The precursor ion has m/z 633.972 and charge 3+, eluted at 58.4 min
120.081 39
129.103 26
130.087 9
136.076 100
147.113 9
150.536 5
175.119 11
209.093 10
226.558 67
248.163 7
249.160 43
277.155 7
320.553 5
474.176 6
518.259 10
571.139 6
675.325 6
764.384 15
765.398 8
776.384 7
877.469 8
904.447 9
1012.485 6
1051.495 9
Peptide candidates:
* YIDDKDVFQTYYTTK, probability 99%
Modifications: none
Monoisotopic mass: 1898.8938 Da
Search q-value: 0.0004
Residues whose order the peaks leave open: Y1-I2, D3-V7, Y11-T13
Marked peaks:
120.081  Imm-F
129.103  y1-H2O
130.087  y1-NH3
136.076  Imm-Y
147.113  y1
248.163  y2
249.160  a2
277.155  b2
675.325  y5
776.384  y6
904.447  y7
1051.495  y8

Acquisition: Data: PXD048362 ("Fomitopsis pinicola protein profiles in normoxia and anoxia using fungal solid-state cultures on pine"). Taxon: Fomitopsis pinicola. Digestion protease: trypsin. What were the spectra measured on? Orbitrap Exploris 480.